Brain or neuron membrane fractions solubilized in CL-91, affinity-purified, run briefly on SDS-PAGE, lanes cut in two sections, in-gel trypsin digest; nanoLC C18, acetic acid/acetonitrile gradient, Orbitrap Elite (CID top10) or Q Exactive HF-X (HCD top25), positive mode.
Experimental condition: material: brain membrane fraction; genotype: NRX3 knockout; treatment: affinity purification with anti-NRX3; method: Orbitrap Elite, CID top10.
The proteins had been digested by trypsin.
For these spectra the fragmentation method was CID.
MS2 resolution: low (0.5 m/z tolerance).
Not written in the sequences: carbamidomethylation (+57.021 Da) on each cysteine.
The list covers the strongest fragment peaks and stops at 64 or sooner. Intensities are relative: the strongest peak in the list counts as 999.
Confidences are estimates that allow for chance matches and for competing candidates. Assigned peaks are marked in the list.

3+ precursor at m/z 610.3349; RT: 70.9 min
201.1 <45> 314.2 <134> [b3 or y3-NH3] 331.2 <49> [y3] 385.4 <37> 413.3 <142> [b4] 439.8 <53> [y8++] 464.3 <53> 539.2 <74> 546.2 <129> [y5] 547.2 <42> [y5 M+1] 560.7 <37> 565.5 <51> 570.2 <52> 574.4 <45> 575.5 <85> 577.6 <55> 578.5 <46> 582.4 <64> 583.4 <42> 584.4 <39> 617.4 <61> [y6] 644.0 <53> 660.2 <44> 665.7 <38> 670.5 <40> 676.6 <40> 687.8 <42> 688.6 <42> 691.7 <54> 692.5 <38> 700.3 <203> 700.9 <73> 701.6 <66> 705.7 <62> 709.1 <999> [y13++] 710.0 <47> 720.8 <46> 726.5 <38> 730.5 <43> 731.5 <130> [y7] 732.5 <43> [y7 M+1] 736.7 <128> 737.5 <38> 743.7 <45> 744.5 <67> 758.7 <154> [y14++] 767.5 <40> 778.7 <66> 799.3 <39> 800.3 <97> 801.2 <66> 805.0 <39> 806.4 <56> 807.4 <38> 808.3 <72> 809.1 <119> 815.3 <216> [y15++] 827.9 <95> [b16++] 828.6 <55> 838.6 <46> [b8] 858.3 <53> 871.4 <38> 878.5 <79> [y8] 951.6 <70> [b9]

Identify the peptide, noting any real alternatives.
SLLVPVDNIFNASQGVR (near certain, 99%)